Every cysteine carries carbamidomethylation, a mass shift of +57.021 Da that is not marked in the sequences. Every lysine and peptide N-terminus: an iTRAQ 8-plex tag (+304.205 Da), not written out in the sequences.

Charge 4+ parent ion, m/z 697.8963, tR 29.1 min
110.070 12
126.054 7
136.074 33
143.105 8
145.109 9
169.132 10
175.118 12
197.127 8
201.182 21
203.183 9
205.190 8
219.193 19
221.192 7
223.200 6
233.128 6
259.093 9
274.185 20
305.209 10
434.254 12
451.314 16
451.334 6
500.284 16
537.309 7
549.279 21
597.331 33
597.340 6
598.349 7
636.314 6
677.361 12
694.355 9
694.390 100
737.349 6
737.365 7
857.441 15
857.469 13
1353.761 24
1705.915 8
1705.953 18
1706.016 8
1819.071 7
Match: EDSTPSKPVVGIIYPPPEVR, firm, 99%
Modified residues: only the fixed ones; Theoretical neutral mass: 2787.5632 Da; Bond coverage: 13 of 19; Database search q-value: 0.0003; Order not shown by the fragments: P5-K7, P8-G11, P17-E18
Assignments:
m/z 175.118: y1 +R
m/z 274.185: y2 +V
m/z 500.284: y4 +PE
m/z 597.340: y5 +P
m/z 694.390: y6 +P
m/z 857.441: y7 +Y
m/z 434.254: b1 +E
m/z 549.279: b2 +D
m/z 636.314: b3 +S
m/z 737.365: b4 +T
m/z 1353.761: b7 +PSK
m/z 1705.953: b11
m/z 1819.071: b12 +I
m/z 677.361: y6-NH3
m/z 169.132: internal PV-CO
m/z 197.127: internal PV
m/z 136.074: Y immonium

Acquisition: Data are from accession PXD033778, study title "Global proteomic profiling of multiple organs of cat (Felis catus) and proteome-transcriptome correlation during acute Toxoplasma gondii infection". Taxonomy: Felis catus. The sample: time: 7 days post-infection. Proteins were digested with trypsin. Measured on TripleTOF 5600.